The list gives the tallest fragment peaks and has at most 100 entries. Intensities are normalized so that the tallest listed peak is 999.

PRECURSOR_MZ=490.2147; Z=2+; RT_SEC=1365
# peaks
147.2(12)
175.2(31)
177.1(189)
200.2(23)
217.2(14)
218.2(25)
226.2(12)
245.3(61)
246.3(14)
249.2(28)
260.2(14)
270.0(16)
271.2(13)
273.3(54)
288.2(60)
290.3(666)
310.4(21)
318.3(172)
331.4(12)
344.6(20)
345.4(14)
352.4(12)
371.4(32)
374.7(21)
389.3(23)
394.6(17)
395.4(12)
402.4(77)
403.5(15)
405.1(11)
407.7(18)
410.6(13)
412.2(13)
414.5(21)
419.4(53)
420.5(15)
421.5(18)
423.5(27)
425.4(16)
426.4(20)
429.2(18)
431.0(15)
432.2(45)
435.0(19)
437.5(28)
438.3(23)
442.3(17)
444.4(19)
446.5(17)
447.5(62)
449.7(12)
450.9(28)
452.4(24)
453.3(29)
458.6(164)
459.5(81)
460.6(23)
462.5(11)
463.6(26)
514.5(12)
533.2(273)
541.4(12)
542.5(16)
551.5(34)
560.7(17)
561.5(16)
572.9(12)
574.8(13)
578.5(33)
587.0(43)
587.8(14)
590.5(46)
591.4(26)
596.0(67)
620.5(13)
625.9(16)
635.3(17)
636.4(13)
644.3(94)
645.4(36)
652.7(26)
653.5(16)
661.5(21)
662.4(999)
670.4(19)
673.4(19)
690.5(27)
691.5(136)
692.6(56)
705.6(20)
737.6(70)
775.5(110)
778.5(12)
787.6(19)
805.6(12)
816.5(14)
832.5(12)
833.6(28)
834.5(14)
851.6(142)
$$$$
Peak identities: y(1) (175.2) | a(1) (177.1) | y(2)-NH3 (273.3) | y(2) or a(2) (290.3) | b(2) (318.3) | b(3) (447.5) | y(4) (533.2) | y(5)-H2O (644.3) | y(5) (662.4) | b(5) (690.5) | y(6) (775.5)
Call: [Carbamidomethyl]-FLENEDR - 70%

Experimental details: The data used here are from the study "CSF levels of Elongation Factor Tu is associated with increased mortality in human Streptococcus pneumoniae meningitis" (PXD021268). The biological source of the sample is Homo sapiens. Conditions of this sample: material: cerebrospinal fluid; clinical group: pneumococcal meningitis; time: hospital admission, before antibiotics. Digestion: trypsin. For these measurements the instrument was LTQ Orbitrap and fragmentation was done by CID. MS2 resolution: low (0.5 m/z tolerance).